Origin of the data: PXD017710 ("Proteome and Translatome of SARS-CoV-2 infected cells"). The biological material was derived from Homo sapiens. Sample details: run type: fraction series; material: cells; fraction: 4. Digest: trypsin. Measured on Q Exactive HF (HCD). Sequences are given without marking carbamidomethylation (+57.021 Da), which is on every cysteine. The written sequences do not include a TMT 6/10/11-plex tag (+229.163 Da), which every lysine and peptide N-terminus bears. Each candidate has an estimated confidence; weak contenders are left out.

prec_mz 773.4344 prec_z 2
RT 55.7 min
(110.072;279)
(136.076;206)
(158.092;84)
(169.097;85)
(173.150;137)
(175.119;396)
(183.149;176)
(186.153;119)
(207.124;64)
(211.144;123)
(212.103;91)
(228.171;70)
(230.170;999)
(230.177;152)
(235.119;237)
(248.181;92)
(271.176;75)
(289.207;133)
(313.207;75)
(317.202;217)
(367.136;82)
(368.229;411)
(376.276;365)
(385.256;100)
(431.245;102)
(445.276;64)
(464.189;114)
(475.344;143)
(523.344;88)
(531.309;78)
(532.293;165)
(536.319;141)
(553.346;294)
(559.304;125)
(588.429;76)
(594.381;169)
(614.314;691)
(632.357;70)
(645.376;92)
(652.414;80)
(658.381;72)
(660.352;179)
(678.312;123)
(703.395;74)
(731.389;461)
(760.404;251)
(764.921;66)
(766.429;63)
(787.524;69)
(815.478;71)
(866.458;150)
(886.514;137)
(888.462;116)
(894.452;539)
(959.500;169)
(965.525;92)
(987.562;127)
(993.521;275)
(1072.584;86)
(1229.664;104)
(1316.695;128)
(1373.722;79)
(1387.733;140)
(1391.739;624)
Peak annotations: 230.170 whole tag, 894.452 b6, 731.389 b5, 368.229 y3-NH3, 175.119 y1, 553.346 y5, 993.521 b7, 317.202 b1, 136.076 immonium Y, 660.352 b4, 866.458 a6, 536.319 y5-NH3, 886.514 y8, 289.207 a1, 987.562 y9, 559.304 b3, 1229.664 y11, 431.245 b2, 385.256 y3, 158.092 y1-NH3, 652.414 y6, 531.309 a3, 271.176 y2-NH3, 703.395 a5, 815.478 y7, 632.357 a4, 764.921 precursor-NH3(2+)
Possible sequences:
1. SNQTAYVPAPLR - confident
Mods: only the fixed ones | Chemical formula: C66[13C]4H113N18[15N]O20 | Calculated mass: 1544.8514 Da | Bond coverage: 9 of 11 | Protein: LIM and calponin homology domains-containing protein 1 (LIMCH1, Q9UPQ0) | Residues: 274-285 | Species: Homo sapiens | Neutral mass: 1544.854 Da
Another precursor seems to contribute: M[Oxidation]WDPHNDPNAQGDAFK/3 at m/z 773.04, with 376.276 y1, 523.344 y2, 594.381 y3, 678.312 b3, 766.429 y5, 965.525 y7